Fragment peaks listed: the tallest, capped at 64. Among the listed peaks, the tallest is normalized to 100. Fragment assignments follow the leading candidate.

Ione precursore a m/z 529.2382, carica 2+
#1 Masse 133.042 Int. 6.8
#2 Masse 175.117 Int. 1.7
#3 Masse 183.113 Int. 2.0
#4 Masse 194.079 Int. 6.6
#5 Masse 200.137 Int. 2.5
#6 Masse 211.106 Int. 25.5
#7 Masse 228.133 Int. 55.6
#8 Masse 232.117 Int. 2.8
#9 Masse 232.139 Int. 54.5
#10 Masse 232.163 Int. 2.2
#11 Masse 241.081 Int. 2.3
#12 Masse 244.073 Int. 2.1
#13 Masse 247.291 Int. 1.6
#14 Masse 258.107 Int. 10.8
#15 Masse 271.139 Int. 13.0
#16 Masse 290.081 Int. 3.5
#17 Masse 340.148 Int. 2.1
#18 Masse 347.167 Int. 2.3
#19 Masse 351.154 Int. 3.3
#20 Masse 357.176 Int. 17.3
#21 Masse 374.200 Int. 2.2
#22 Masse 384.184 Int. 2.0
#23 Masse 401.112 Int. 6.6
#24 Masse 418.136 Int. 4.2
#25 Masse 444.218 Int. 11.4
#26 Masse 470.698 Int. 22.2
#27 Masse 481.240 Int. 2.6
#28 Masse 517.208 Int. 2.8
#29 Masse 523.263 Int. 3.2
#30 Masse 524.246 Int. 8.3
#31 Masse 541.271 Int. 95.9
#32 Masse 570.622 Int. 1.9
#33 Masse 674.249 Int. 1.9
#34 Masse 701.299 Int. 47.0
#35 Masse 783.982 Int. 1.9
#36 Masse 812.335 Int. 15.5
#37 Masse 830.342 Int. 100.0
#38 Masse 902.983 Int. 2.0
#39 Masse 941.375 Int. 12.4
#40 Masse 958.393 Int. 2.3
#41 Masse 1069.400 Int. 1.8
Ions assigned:
m/z 133.042: C(cam) immonium
m/z 175.117: y1
m/z 200.137: a2
m/z 211.106: b2-NH3
m/z 228.133: b2
m/z 232.139: y2
m/z 258.107: internal QE
m/z 271.139: y5++
m/z 290.081: internal EC[+57.0215]
m/z 340.148: b3-NH3
m/z 347.167: y3
m/z 351.154: y6++
m/z 357.176: b3
m/z 418.136: internal QEC[+57.0215]
m/z 444.218: y4
m/z 470.698: y8-H2O++
m/z 517.208: b4
m/z 523.263: y5-H2O
m/z 524.246: y5-NH3
m/z 541.271: y5
m/z 701.299: y6
m/z 812.335: y7-H2O
m/z 830.342: y7
m/z 941.375: y8-NH3
m/z 958.393: y8
Candidates, best first: {"VQEC[+57.0215]PPDGR": 0.99}
Bond coverage: 8 of 8
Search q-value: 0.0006
Protein match: ADAMTS-like protein 2 (Adamtsl2, Q7TSK7)
Precursor neutral mass: 1056.462 Da
Residues the ladder does not order: none

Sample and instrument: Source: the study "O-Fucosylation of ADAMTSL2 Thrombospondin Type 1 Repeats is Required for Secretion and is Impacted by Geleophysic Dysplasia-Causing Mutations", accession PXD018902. The sample analysed here came from Mus musculus. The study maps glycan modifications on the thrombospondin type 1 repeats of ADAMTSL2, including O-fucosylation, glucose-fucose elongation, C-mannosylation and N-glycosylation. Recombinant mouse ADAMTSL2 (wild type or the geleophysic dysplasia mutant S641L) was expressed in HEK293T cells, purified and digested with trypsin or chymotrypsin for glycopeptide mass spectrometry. Recorded for this sample: strain: HEK293T (expression host); material: purified recombinant ADAMTSL2-Myc-6xHis protein. Digestion protease: trypsin. Run on Q Exactive, fragmented with HCD.